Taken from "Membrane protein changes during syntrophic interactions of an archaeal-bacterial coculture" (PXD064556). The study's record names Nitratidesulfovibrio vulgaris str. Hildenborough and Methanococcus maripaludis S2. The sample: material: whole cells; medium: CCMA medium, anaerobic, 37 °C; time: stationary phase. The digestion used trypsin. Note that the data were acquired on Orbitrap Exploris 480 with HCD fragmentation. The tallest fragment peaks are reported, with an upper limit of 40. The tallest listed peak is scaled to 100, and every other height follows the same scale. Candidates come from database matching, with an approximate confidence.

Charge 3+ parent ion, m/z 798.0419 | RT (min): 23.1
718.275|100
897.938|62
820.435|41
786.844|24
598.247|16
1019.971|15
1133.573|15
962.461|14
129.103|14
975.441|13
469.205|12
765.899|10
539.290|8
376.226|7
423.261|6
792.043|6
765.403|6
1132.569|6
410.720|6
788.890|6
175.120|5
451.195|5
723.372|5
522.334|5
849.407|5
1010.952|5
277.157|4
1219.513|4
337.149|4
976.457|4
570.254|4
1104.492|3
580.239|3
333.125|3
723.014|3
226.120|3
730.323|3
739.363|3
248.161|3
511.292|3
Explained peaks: {"y1": 175.12, "y7": 723.37, "y8": 820.44, "y8^2+": 410.72, "y14^2+": 739.36, "y16^2+": 849.41, "y17^2+": 897.94, "y18^2+": 962.46, "y19^2+": 1019.97, "y20^3+": 723.01, "b4": 469.21, "b5": 598.25, "b14^2+": 786.84, "y19-H2O^2+": 1010.95, "b3-NH3": 337.15, "b4-H2O": 451.20, "b5-H2O": 580.24, "a5": 570.25, "parent-H2O^3+": 792.04}
Best match: (pyro)-QNKDEPGYRPMSADPGSSVAFR (highly likely)
PTMs: cyclisation to pyroglutamate on the N-terminus
Monoisotopic mass: 2391.0914 Da
Error: +5.2 ppm
Explained intensity: 51%
Backbone bonds with an ion: 9 of 21
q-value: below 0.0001
Protein match: Malate synthase G (glcB, Q72E78)
Position in protein: 673-694
Protein's organism: Nitratidesulfovibrio vulgaris
Order not fixed by the main ion series: Q1-N2, G7-Y8, R9-D14, G16-F21